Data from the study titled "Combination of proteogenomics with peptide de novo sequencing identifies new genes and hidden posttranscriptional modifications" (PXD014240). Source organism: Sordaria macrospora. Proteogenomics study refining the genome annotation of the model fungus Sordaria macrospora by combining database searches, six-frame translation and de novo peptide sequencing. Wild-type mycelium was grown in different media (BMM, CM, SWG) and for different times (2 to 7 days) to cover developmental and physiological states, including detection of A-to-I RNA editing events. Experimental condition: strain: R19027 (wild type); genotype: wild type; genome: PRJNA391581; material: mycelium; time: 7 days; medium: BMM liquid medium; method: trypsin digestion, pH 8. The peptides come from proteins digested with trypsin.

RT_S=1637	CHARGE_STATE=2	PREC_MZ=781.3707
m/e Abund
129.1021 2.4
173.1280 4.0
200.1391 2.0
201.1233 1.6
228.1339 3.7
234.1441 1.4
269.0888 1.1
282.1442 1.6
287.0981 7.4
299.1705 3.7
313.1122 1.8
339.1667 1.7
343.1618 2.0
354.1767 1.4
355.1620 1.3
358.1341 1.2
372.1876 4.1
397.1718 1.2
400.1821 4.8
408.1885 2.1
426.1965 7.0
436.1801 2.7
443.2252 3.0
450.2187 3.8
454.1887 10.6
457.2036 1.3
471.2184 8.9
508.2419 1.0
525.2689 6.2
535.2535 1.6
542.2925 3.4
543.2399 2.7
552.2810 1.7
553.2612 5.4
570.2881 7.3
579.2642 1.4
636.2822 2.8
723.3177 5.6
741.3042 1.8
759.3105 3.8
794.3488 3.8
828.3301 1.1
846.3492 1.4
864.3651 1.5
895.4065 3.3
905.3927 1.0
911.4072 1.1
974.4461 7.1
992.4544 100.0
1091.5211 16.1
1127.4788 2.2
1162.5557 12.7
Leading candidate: GDNLAVPTASGESESK [firm, 99%]
PTMs: none; Mass error: +0.1 ppm; Share of listed intensity explained: 82%; Bond coverage: 11 of 15; Organism: Sordaria macrospora
Matched peaks:
- 129.1021: y1-H2O+
- 200.1391: internal NL-CO
- 228.1339: internal NL
- 234.1441: y2+
- 269.0888: b3-H2O+
- 287.0981: b3+
- 299.1705: internal NLA
- 343.1618: internal DNL
- 372.1876: a4+
- 400.1821: b4+
- 443.2252: a5+
- 450.2187: y4+
- 454.1887: b5-NH3+
- 471.2184: b5+
- 542.2925: a6+
- 543.2399: internal PTASGE
- 552.2810: b6-H2O+
- 553.2612: b6-NH3+
- 570.2881: b6+
- 579.2642: y5+
- 636.2822: y6+
- 723.3177: y7+
- 794.3488: y8+
- 895.4065: y9+
- 974.4461: y10-H2O+
- 992.4544: y10+
- 1091.5211: y11+
- 1162.5557: y12+